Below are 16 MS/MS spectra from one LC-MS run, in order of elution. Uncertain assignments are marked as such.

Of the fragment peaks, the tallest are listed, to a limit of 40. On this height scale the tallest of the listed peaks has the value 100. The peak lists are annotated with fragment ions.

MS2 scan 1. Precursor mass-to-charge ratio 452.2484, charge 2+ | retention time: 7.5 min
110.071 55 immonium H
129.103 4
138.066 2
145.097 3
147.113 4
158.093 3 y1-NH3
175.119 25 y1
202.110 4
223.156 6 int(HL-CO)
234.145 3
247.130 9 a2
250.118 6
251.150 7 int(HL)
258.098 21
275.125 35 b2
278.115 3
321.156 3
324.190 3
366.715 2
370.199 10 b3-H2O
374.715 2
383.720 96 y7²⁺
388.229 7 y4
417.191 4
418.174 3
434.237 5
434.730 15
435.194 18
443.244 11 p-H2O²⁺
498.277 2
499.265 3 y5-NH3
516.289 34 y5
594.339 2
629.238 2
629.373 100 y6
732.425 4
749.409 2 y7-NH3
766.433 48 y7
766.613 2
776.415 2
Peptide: HHLQGGVR
Confidence in the match: 90%
Error: -1.4 ppm
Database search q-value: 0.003
Order not shown by the fragments: G5-V7

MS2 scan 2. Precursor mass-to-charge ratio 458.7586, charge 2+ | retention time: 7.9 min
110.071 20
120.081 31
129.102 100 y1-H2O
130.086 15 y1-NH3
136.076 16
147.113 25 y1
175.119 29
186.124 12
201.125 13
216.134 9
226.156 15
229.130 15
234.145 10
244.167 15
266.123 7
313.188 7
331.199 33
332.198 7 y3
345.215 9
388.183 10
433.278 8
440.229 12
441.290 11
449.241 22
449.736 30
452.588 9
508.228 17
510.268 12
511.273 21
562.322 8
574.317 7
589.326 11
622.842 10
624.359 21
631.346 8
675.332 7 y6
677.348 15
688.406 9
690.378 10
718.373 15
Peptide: KIVDEANK
Confidence in the match: 65%
Could also be: something unlisted, probability 35%

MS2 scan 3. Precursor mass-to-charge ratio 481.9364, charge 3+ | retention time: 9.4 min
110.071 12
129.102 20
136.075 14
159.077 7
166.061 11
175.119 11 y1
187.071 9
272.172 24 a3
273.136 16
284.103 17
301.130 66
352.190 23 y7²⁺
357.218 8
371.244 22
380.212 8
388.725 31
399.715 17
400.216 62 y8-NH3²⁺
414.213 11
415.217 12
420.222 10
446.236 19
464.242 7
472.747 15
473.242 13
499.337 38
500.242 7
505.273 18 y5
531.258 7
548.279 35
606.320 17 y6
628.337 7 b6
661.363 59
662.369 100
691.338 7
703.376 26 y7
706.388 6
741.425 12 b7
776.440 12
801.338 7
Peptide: GKNKAEIPTSGSVR
Confidence in the match: 90%
Error: +2.2 ppm
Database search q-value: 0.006
Order not shown by the fragments: G1-E6, S10-V13
Likely co-fragmented peptide: YHIQTSGR [z=2] - 301.130 is b2 | 414.213 is b3 | 420.222 is y4 | 548.279 is y5 | 661.363 is y6

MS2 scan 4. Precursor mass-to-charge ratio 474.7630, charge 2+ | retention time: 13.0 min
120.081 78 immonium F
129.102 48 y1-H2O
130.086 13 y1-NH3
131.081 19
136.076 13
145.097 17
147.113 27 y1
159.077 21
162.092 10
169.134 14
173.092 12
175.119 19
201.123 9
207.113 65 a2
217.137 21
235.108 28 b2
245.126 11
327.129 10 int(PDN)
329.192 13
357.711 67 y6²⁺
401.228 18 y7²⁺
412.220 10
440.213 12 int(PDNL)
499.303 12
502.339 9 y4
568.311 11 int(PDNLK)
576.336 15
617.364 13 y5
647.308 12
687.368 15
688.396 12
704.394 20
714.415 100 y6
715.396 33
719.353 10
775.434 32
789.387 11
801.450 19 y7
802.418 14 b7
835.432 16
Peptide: FSPDNLKK
Confidence in the match: 90%
Error: +4.0 ppm
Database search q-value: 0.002
Order not shown by the fragments: N5-K7

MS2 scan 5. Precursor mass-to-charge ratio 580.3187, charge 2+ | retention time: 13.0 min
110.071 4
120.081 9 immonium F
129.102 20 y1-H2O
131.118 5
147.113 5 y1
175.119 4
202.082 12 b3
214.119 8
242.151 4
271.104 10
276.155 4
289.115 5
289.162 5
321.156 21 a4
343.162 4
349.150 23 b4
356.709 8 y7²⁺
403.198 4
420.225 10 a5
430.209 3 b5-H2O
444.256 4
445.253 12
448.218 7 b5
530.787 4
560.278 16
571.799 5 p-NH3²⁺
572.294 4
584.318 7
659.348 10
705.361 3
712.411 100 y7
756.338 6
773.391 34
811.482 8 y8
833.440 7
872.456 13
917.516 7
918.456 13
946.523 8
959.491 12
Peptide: SGGFVPGTRPGK
Confidence in the match: 60%
Could also be: something unlisted, probability 40%

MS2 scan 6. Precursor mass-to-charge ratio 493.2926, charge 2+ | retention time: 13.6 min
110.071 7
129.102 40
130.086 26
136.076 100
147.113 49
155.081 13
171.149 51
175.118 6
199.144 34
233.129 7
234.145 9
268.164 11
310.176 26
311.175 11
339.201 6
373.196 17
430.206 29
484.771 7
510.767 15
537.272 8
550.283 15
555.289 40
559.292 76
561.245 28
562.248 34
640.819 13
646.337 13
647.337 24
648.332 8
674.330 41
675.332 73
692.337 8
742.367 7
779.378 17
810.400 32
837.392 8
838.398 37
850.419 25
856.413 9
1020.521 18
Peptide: none found

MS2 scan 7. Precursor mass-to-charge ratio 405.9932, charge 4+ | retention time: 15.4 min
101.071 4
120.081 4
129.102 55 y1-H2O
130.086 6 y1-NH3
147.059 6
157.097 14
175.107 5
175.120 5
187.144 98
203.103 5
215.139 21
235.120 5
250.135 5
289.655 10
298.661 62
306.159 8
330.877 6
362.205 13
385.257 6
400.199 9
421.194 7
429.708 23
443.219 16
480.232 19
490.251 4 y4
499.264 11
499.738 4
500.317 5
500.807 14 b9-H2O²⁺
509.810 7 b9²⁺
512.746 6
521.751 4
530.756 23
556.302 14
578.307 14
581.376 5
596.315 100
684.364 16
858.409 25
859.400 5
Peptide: RIVHLKDGVIVEDK
Confidence in the match: 60%
Could also be: something unlisted, probability 40%

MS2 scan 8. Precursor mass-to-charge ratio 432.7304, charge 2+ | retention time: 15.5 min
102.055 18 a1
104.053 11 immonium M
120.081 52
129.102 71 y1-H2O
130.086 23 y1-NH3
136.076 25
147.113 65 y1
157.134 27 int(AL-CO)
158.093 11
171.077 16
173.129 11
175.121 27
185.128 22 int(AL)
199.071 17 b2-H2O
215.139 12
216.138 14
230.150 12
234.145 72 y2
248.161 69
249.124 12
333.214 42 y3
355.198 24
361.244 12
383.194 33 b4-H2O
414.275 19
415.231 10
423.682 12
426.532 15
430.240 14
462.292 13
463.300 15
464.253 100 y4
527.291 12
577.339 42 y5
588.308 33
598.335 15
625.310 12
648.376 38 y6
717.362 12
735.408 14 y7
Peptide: ESALMVSK
Confidence in the match: 99%
Error: +4.6 ppm
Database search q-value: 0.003
Order not shown by the fragments: none

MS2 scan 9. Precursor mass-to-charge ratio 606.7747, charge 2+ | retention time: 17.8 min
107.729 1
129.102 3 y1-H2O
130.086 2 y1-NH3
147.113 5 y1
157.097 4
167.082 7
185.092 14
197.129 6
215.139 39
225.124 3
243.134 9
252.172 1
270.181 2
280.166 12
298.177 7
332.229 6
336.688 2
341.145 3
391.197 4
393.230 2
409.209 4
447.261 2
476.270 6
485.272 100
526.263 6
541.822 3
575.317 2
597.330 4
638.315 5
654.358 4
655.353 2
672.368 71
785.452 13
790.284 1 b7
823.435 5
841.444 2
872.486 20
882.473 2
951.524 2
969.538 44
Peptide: MGAHYDDIYK
Confidence in the match: 40%
Could also be: something unlisted, probability 60%
Likely co-fragmented peptide: ELPSLPQDGKK [z=2] - 243.134 is b2 | 332.229 is y3 | 575.317 is y5 | 672.368 is y6 | 785.452 is y7 | 872.486 is y8 | 969.538 is y9

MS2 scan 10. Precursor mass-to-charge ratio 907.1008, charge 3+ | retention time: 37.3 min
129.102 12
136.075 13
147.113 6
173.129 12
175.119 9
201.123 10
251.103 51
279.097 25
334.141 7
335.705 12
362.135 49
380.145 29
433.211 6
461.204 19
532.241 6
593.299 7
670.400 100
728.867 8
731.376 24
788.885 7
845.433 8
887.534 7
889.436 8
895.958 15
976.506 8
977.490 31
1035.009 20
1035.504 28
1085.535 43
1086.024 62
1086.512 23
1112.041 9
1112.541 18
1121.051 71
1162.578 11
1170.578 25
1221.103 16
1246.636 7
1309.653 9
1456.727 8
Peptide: not identified

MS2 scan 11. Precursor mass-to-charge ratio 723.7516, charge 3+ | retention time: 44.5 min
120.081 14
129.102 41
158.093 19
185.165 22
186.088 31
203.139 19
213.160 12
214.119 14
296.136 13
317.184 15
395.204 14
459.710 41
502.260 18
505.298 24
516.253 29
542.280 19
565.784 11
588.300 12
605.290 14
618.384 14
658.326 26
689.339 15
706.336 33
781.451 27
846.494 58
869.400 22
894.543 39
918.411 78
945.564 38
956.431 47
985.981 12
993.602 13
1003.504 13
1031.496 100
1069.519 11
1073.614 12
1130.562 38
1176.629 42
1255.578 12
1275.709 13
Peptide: unassigned

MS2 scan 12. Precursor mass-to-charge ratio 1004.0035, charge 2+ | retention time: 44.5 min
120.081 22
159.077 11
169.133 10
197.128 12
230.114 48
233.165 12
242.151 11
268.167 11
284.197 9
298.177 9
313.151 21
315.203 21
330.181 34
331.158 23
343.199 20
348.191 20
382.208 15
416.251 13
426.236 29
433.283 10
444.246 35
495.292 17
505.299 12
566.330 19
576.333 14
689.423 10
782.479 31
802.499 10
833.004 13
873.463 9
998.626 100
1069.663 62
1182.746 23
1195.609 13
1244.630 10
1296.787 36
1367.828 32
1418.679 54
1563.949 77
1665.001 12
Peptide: unknown
Some peaks fit a peptide that may have been co-isolated: TGAITPVANLAPVLLAGTTVK [z=2] - 159.077 is b2 | 230.114 is b3 | 343.199 is b4 | 444.246 is b5 | 505.299 is y5 | 576.333 is y6 | 689.423 is y7 | 802.499 is y8 | 998.626 is y10 | 1069.663 is y11 | 1182.746 is y12 | 1296.787 is y13 | 1367.828 is y14 | 1563.949 is y16 | 1665.001 is y17

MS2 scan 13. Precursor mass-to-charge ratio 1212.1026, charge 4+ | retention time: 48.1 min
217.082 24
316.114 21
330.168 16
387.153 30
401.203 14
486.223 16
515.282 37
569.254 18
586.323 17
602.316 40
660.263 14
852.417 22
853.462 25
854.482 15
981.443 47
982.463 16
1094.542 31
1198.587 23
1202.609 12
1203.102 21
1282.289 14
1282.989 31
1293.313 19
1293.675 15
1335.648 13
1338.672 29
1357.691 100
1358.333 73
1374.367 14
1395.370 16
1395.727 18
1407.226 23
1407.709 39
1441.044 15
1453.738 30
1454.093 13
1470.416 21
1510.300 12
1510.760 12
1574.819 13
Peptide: unassigned

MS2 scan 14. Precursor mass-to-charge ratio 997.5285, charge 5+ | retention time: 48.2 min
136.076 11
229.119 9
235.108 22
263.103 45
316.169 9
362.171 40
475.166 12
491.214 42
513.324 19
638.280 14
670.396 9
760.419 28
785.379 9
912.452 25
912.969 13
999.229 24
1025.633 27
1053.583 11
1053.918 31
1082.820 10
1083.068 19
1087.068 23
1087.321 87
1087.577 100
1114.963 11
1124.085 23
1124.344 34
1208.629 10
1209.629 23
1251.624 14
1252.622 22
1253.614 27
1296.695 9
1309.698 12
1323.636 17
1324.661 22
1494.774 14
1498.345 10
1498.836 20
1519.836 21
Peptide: no peptide assigned

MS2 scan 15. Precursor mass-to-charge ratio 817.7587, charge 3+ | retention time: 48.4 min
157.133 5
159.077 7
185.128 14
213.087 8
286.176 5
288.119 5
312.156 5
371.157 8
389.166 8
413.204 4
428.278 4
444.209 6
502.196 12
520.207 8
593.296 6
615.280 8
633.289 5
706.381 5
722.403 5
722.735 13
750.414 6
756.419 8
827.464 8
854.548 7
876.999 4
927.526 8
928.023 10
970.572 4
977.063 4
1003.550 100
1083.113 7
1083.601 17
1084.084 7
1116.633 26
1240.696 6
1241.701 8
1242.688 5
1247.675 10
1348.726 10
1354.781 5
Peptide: no peptide assigned
Some peaks fit a peptide that may have been co-isolated: SAETMLPTVISMLDK [z=2] - 159.077 is b2 | 288.119 is b3 | 389.166 is b4 | 520.207 is b5 | 593.296 is y5 | 633.289 is b6 | 706.381 is y6 | 1003.550 is y9 | 1116.633 is y10 | 1247.675 is y11 | 1348.726 is y12

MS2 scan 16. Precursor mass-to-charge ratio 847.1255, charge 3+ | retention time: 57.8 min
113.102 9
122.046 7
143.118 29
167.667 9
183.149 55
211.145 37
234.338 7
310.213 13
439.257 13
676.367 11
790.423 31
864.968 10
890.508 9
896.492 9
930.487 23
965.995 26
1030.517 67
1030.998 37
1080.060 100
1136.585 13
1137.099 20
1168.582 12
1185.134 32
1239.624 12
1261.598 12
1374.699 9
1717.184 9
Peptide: no peptide assigned

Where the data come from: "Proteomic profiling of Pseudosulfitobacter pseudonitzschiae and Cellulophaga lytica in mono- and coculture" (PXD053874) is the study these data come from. Organisms in this study: Cellulophaga lytica and Pseudosulfitobacter pseudonitzschiae. Conditions of this sample: material: cells from agar colonies; medium: RMAR agar (1.2% agar). Enzyme: trypsin. These are HCD spectra acquired on Orbitrap Exploris 480.